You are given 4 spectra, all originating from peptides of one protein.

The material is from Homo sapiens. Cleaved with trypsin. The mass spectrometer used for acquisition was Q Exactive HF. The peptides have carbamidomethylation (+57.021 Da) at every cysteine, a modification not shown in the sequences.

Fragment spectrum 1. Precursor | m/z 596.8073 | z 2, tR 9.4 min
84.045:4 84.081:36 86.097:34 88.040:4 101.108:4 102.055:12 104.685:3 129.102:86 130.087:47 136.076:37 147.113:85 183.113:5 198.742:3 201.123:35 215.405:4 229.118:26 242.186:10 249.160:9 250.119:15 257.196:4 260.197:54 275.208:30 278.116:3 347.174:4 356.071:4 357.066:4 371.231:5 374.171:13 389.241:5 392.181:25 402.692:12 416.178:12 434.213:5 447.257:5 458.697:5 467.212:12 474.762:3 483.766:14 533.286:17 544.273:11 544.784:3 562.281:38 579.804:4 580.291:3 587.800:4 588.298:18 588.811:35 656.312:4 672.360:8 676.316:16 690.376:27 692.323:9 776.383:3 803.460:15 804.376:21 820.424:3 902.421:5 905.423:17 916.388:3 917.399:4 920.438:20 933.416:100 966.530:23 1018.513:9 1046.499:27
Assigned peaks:
ion	m/z
imm(E-18)	84.05
imm(K-17)	84.08
imm(L/I)	86.10
imm(K)	101.11
imm(E)	102.06
y1-18	129.10
y1-17	130.09
imm(Y)	136.08
y1	147.11
y2-18	242.19
a2	250.12
y2	260.20
b2	278.12
y3-18	371.23
y3	389.24
b6^2	402.69
b3	434.21
b7-17^2	458.70
b7^2	467.21
b4	562.28
precursor-18^2	587.80
precursor-17^2	588.30
b5	676.32
a6	776.38
b6	804.38
a7	905.42
b7-17	916.39
b7	933.42
a8	1018.51
b8	1046.50
Candidate sequences: {"NYRQNQELK": 0.99}

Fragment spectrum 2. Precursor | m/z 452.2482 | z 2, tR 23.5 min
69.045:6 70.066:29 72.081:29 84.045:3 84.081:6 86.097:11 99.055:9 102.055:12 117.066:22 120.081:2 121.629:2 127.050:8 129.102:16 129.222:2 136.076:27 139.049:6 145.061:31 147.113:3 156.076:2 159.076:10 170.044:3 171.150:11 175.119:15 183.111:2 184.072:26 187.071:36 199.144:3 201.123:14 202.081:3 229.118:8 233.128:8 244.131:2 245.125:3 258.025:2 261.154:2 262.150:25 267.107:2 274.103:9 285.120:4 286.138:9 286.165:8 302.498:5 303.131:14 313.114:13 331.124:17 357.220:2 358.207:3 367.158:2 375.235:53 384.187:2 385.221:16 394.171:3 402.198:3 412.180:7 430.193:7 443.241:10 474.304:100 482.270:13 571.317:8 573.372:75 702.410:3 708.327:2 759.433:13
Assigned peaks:
ion	m/z
imm(V)	72.08
imm(E-18)	84.05
imm(L/I)	86.10
imm(E)	102.06
a2	117.07
b2-18	127.05
b2	145.06
int GE-28	159.08
int VV-28	171.15
y1	175.12
int LS-18	183.11
b3-18	184.07
int GE	187.07
int VV	199.14
int LS	201.12
b3	202.08
int EV	229.12
y2-17	245.13
y2	262.15
int SGE	274.10
int GEV	286.14
a4	303.13
b4-18	313.11
b4	331.12
y3-18	357.22
y3-17	358.21
y3	375.24
a5	402.20
b5-18	412.18
b5	430.19
precursor-18^2	443.24
y4	474.30
y5	573.37
y6	702.41
y7	759.43
Candidate sequences: {"GSGEVVLSR": 0.99}

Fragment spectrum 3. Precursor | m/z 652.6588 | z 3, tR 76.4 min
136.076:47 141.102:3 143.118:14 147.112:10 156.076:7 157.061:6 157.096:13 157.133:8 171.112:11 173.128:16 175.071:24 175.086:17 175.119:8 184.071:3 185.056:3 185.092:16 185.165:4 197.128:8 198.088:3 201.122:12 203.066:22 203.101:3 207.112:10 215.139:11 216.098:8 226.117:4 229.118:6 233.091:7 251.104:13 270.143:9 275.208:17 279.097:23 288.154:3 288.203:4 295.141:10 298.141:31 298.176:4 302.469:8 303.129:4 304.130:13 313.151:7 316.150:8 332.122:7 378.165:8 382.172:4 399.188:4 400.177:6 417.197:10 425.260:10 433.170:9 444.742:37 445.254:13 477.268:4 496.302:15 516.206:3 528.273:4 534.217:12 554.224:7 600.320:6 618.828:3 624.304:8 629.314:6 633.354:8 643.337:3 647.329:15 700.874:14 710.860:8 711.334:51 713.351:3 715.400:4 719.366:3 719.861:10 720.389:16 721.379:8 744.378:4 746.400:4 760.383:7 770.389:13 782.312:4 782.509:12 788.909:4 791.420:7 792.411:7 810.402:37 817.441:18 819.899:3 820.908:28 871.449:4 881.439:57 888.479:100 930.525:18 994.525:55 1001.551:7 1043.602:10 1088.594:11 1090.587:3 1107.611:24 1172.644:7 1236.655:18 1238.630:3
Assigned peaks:
ion	m/z
y1	147.11
a2	175.07
b2-18	185.06
b2	203.07
y2	275.21
a3	288.15
b3-18	298.14
b3	316.15
b4-18	399.19
b4	417.20
int TW(ox)E	433.17
y4	477.27
int TTW(ox)E	534.22
y11^2	618.83
y5	624.30
y12-18^2	710.86
y6	711.33
y12^2	719.86
y7-64	746.40
y13^2	770.39
y14-64^2	788.91
y7	810.40
y8-64	817.44
y14^2	820.91
y8	881.44
y9-64	930.53
y9	994.53
y10-64	1043.60
y10-17	1090.59
y10	1107.61
y11-64	1172.64
y11	1236.66
Candidate sequences: {"DSITTW(ox)EILAVSM(ox)SDKK": 0.90}

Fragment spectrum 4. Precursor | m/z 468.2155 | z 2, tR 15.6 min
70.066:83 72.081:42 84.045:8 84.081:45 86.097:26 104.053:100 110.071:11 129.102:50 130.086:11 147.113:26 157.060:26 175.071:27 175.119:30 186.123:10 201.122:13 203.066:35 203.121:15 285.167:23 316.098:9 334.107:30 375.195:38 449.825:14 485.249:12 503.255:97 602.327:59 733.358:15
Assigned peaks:
ion	m/z
imm(V)	72.08
imm(E-18)	84.05
imm(M)	104.05
a2	175.07
y1	175.12
b2	203.07
b3-18	316.10
b3	334.11
y3	375.20
y4-18	485.25
y4	503.26
y5	602.33
y6	733.36
Candidate sequences: {"SDMVQAER": 0.99}

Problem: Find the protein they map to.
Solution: Complement C3 (C3, P01024).